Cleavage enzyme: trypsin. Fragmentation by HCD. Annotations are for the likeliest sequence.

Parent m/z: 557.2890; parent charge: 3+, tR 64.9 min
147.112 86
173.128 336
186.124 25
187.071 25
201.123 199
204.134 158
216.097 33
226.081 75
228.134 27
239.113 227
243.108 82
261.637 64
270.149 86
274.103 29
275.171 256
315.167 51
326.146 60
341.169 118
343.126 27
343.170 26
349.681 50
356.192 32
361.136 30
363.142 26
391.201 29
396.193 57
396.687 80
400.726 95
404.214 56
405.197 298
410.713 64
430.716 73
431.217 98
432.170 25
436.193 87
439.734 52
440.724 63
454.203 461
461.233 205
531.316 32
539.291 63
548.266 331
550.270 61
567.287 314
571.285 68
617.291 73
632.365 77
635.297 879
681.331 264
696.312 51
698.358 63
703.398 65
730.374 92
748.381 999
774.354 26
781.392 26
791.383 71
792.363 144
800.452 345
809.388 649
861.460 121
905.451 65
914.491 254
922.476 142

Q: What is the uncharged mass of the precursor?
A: 1668.845 Da = 3 × (m/z − 1.00728).

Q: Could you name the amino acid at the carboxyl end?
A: K, lysine.

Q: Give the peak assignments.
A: 147.11 (y1 +K), 204.13 (y2 +G), 275.17 (y3 +A), 404.21 (y4 +E), 461.23 (y5 +G), 548.27 (y6 +S), 635.30 (y7 +S), 748.38 (y8 +L), 861.46 (y9 +I), 239.11 (b2 +TH), 326.15 (b3 +S), 454.20 (b4 +Q), 567.29 (b5 +I), 681.33 (b6 +N), 341.17 (b6++), 809.39 (b7 +Q), 405.20 (b7++), 922.48 (b8 +I), 186.12 (y2-H2O), 617.29 (y7-H2O), 730.37 (y8-H2O), 436.19 (b4-H2O), 791.38 (b7-H2O), 792.36 (b7-NH3), 396.19 (b7-H2O++), 396.69 (b7-NH3++), 905.45 (b8-NH3), 539.29 (a5), 781.39 (a7), 173.13 (internal LS-CO), 187.07 (internal GE), 201.12 (internal LS), 216.10 (internal SQ), 228.13 (internal IN), 243.11 (internal NQ), 274.10 (internal SGE), 356.19 (internal QIN), 361.14 (internal SSGE)

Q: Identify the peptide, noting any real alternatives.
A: {"THSQINQILSSGEAGK": "almost certain, 99%"}

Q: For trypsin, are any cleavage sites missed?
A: No.